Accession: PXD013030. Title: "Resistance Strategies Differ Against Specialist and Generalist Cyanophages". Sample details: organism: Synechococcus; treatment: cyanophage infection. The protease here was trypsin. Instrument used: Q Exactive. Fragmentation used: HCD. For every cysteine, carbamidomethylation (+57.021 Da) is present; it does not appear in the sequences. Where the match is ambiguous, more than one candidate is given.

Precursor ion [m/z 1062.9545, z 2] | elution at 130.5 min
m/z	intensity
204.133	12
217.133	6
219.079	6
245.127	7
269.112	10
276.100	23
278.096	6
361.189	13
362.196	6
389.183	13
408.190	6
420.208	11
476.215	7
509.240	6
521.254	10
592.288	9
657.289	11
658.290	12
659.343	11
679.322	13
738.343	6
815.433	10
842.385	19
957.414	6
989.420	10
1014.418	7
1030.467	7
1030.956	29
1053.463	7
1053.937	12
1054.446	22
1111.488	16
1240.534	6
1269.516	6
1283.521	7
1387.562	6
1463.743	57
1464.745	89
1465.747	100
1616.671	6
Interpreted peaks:
  204.13 y2
  217.13 a2
  245.13 b2
  408.19 b3
  420.21 y4
  509.24 b4
  521.25 y5
  592.29 y6
  679.32 y7
  738.34 b6
  842.39 y8
  957.41 y9
  989.42 y18++
  1014.42 b8
  1030.96 prec-CH4SO++
  1054.45 prec-NH3++
  1111.49 y11
  1240.53 y12
  1283.52 b11
  1387.56 y13
  1616.67 y15
Putative peptide: FPYTTQM[+15.9949]EGPN[+0.9840]YSATSEGK
P(correct): 98%
Formula: C92H133N21O35S | Calculated monoisotopic mass: 2123.8994 Da | Precursor mass error: -2.3 ppm | Intensity explained: 35% | Order not fixed by the main ion series: T5-Q6, G9-P10, S16-E17, G18-K19